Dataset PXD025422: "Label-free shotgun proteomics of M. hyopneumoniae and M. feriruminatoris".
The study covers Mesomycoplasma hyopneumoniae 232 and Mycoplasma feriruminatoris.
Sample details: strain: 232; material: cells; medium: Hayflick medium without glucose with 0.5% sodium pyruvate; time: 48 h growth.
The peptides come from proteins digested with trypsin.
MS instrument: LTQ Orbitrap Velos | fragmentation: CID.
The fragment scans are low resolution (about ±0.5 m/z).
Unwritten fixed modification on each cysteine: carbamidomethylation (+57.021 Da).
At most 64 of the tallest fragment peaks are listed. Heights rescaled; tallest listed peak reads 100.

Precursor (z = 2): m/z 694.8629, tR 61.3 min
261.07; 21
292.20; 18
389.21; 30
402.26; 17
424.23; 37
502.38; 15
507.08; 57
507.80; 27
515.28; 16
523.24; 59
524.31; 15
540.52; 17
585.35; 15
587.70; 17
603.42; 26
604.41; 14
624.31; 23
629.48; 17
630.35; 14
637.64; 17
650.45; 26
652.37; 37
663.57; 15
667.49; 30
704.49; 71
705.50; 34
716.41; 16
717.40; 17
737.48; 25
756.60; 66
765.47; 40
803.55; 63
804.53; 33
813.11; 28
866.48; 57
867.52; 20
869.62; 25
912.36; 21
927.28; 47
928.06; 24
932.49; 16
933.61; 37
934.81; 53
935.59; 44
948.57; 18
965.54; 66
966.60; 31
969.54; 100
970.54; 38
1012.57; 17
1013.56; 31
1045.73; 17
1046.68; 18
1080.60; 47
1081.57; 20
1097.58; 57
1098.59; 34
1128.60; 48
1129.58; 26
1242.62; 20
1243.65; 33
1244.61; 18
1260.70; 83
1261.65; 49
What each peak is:
mz,ion
261.07,y2+
424.23,y3+
523.24,y4+
652.37,y5+
765.47,y6+
969.54,y8+
1097.58,y9+
1260.70,y10+
292.20,b2+
624.31,b5+
737.48,b6+
866.48,b7+
965.54,b8+
1128.60,b9+
1242.62,b10+
402.26,b3-H2O+
948.57,b8-NH3+
524.31,y4+ iso1
867.52,b7+ iso1
966.60,b8+ iso1
970.54,y8+ iso1
1098.59,y9+ iso1
1129.58,b9+ iso1
1261.65,y10+ iso1
Top hit: KYQGFLEVYNK
Estimated confidence: high, 99%
Elemental formula: C66H97N15O18; Monoisotopic mass: 1387.7136 Da; Precursor mass error: -1.7 ppm; Matched intensity: 45%; Cleavages seen: 9 of 10; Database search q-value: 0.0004; Protein match: DUF1410 domain-containing protein (mhp446, Q600K9); Protein's organism: Mesomycoplasma hyopneumoniae; Precursor neutral mass: 1387.711 Da; Order not fixed by the main ion series: G4-F5